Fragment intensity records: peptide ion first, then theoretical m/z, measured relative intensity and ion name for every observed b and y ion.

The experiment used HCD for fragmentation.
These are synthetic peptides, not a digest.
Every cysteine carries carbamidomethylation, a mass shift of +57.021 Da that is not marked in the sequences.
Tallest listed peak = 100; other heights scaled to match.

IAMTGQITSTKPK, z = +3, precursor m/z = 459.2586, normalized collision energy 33
147.113 = 80% = y1
185.128 = 53% = b2
244.166 = 71% = y2
331.198 = 11% = y6++
372.261 = 14% = y3
417.217 = 7% = b4
473.308 = 15% = y4
480.280 = 17% = y9++
530.803 = 24% = y10++
560.340 = 58% = y5
596.324 = 25% = y11++
602.297 = 17% = b6
631.842 = 28% = y12++
661.388 = 100% = y6
774.472 = 31% = y7
959.552 = 25% = y9
1060.600 = 18% = y10

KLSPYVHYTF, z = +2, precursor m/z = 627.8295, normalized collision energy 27
166.086 = 39% = y1
242.186 = 36% = b2
267.134 = 52% = y2
329.218 = 25% = b3
413.235 = 95% = b7++
430.197 = 10% = y3
463.724 = 7% = y7++
494.766 = 44% = b8++
545.290 = 81% = b9++
567.256 = 57% = y4
666.325 = 11% = y5
688.403 = 45% = b6
825.462 = 70% = b7
926.441 = 59% = y7
988.525 = 34% = b8
1013.473 = 100% = y8
1126.557 = 39% = y9

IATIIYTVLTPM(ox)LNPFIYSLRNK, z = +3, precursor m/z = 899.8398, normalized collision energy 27
185.128 = 23% = b2
286.176 = 36% = b3
399.260 = 45% = b4
804.932 = 100% = y13++
855.456 = 59% = y14++
911.998 = 58% = y15++
961.532 = 37% = y16++
1012.056 = 51% = y17++
1093.588 = 98% = y18++
1137.641 = 24% = y9
1150.130 = 46% = y19++

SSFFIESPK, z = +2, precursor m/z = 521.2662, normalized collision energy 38
147.113 = 21% = y1
175.071 = 25% = b2
244.166 = 100% = y2
322.140 = 8% = b3
331.198 = 62% = y3
460.240 = 34% = y4
469.208 = 2% = b4
573.324 = 66% = y5
720.393 = 72% = y6
867.461 = 23% = y7
954.493 = 3% = y8

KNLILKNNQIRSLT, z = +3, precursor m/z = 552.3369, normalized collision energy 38
120.066 = 79% = y1
233.150 = 7% = y2
243.145 = 54% = b2
320.182 = 1% = y3
356.229 = 57% = b3
412.771 = 3% = b7++
469.313 = 39% = b4
469.793 = 3% = b8++
476.283 = 57% = y4
537.307 = 24% = y9++
582.397 = 18% = b5
589.367 = 65% = y5
590.364 = 17% = b10++
593.849 = 12% = y10++
650.391 = 4% = y11++
668.415 = 1% = b11++
706.933 = 3% = y12++
710.492 = 3% = b6
711.931 = 3% = b12++
717.425 = 37% = y6
763.954 = 4% = y13++
831.468 = 62% = y7
945.511 = 100% = y8
1073.606 = 9% = y9

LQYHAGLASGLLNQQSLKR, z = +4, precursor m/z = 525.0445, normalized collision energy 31
175.119 = 35% = y1
242.150 = 27% = b2
252.169 = 3% = y4++
271.640 = 5% = b4++
303.214 = 12% = y2
307.158 = 2% = b5++
335.669 = 8% = b6++
380.227 = 8% = y6++
392.211 = 8% = b7++
405.213 = 6% = b3
415.242 = 3% = y11+++
416.298 = 8% = y3
437.249 = 54% = y7++
493.791 = 100% = y8++
499.756 = 6% = b10++
503.330 = 46% = y4
542.272 = 18% = b4
550.333 = 31% = y9++
556.298 = 4% = b11++
564.988 = 20% = y16+++
578.844 = 75% = y10++
613.309 = 21% = b5
619.343 = 27% = y17+++
622.359 = 96% = y11++
631.389 = 42% = y5
657.878 = 43% = y12++
662.029 = 5% = y18+++
670.331 = 41% = b6
714.420 = 8% = y13++
742.931 = 25% = y14++
759.447 = 33% = y6
778.449 = 39% = y15++
783.415 = 39% = b7
846.979 = 9% = y16++
854.452 = 22% = b8
873.490 = 55% = y7
986.574 = 25% = y8
998.505 = 18% = b10
1111.589 = 7% = b11
1156.680 = 3% = y10

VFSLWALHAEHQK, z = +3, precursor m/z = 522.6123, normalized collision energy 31
147.113 = 5% = y1
247.144 = 22% = b2
275.171 = 7% = y2
334.176 = 5% = b3
375.188 = 6% = y6++
412.230 = 11% = y3
431.730 = 7% = y7++
467.249 = 11% = y8++
541.273 = 6% = y4
560.288 = 47% = y9++
612.310 = 20% = y5
616.830 = 17% = y10++
660.346 = 100% = y11++
733.881 = 38% = y12++
749.369 = 34% = y6
862.453 = 20% = y7
933.490 = 24% = y8
1119.569 = 11% = y9
1232.653 = 1% = y10

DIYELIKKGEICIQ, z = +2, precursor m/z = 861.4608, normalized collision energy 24
147.076 = 8% = y1
229.118 = 17% = b2
260.160 = 10% = y2
392.182 = 22% = b3
420.191 = 30% = y3
521.224 = 56% = b4
533.275 = 8% = y4
595.327 = 2% = b10++
601.352 = 6% = y10++
634.308 = 62% = b5
651.869 = 5% = b11++
662.318 = 2% = y5
665.874 = 7% = y11++
719.339 = 5% = y6
731.884 = 43% = b12++
747.392 = 58% = b6
747.405 = 58% = y12++
788.426 = 100% = b13++
803.947 = 20% = y13++
847.434 = 25% = y7
875.487 = 3% = b7
975.529 = 28% = y8
1003.582 = 12% = b8
1060.604 = 3% = b9
1088.613 = 14% = y9
1189.646 = 11% = b10
1201.697 = 8% = y10
1302.730 = 16% = b11
1330.740 = 2% = y11

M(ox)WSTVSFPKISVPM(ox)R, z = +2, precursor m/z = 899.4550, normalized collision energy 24
175.119 = 26% = y1
334.122 = 49% = b2
419.207 = 44% = y3
605.308 = 45% = y5
708.302 = 28% = b6
732.898 = 34% = y13++
943.539 = 100% = y8
1090.608 = 34% = y9
1177.640 = 97% = y10
1377.756 = 36% = y12

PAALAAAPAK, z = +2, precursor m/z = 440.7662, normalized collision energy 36
147.113 = 18% = y1
169.097 = 56% = b2
218.150 = 13% = y2
240.134 = 44% = b3
315.203 = 100% = y3
321.203 = 1% = y7++
353.218 = 14% = b4
386.240 = 20% = y4
424.255 = 9% = b5
457.277 = 10% = y5
495.293 = 9% = b6
528.314 = 16% = y6
566.330 = 4% = b7
641.398 = 7% = y7
663.382 = 1% = b8
712.435 = 11% = y8
783.472 = 10% = y9

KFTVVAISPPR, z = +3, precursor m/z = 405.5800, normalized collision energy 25
175.119 = 5% = y1
185.116 = 9% = y3++
228.632 = 15% = y4++
272.172 = 8% = y2
276.171 = 2% = b2
285.174 = 6% = y5++
288.181 = 2% = b5++
320.692 = 1% = y6++
323.700 = 4% = b6++
369.224 = 49% = y3
370.227 = 8% = y7++
377.218 = 1% = b3
380.242 = 2% = b7++
423.758 = 6% = b8++
456.257 = 100% = y4
476.287 = 19% = b4
569.341 = 20% = y5
575.355 = 21% = b5
640.378 = 14% = y6
646.392 = 62% = b6
739.446 = 1% = y7
759.476 = 10% = b7
846.508 = 1% = b8

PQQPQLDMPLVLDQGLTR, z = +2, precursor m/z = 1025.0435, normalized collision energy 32
175.119 = 10% = y1
226.119 = 100% = b2
354.177 = 84% = b3
446.272 = 4% = y4
451.230 = 3% = b4
574.331 = 49% = y5
579.289 = 3% = b5
689.358 = 18% = y6
692.373 = 6% = b6
802.442 = 24% = y7
807.400 = 5% = b7
848.459 = 16% = y15++
901.510 = 9% = y8
938.440 = 4% = b8
1111.647 = 83% = y10
1242.688 = 46% = y11
1357.714 = 32% = y12
1470.798 = 20% = y13
1598.857 = 6% = y14
1695.910 = 100% = y15

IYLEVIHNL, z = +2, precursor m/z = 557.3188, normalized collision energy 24
132.102 = 1% = y1
246.145 = 2% = y2
277.155 = 64% = b2
383.204 = 14% = y3
390.239 = 10% = b3
419.245 = 8% = y7++
491.771 = 3% = b8++
496.288 = 12% = y4
500.777 = 6% = y8++
519.281 = 5% = b4
595.356 = 17% = y5
618.350 = 5% = b5
724.399 = 36% = y6
731.434 = 1% = b6
837.483 = 100% = y7
868.493 = 2% = b7
982.536 = 2% = b8
1000.546 = 22% = y8

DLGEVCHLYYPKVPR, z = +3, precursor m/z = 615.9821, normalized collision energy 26
229.118 = 19% = b2
272.172 = 5% = y2
286.140 = 8% = b3
298.698 = 13% = y5++
371.240 = 4% = y3
380.229 = 4% = y6++
415.182 = 6% = b4
461.761 = 2% = y7++
499.335 = 3% = y4
514.251 = 2% = b5
518.303 = 2% = y8++
544.247 = 1% = b9++
586.832 = 10% = y9++
596.388 = 23% = y5
666.848 = 21% = y10++
716.382 = 25% = y11++
759.451 = 8% = y6
780.903 = 8% = y12++
809.414 = 100% = y13++
865.956 = 1% = y14++
922.515 = 10% = y7
924.424 = 2% = b8
1035.599 = 6% = y8
1087.488 = 4% = b9
1172.657 = 1% = y9
1250.551 = 2% = b10